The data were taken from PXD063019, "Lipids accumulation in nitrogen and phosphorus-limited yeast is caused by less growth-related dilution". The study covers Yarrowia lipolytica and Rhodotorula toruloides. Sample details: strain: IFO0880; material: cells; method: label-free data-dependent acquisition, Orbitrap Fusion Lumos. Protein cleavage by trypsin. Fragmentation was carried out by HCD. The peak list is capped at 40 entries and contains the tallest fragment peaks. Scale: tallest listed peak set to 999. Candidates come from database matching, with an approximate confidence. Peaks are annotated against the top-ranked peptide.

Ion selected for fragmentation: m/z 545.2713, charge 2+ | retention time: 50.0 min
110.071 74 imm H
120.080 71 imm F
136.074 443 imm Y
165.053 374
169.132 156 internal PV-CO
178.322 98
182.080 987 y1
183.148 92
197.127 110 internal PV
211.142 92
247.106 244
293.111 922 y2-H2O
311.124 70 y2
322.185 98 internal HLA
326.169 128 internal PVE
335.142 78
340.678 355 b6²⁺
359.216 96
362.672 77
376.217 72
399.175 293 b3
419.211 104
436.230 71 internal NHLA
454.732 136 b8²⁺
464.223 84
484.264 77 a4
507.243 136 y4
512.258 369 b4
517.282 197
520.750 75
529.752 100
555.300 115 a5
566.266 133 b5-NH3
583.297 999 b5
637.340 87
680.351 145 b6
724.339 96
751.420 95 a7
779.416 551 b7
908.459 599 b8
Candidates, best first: {"FNHLAPVEY": "secure"}
Chemical formula: C52H72N12O14 | Mass error: -1.0 ppm | Share of listed intensity explained: 78% | Bonds covered: 6 of 8 | Termini: one end was not made by the enzyme | Order taken from the database: F1-H3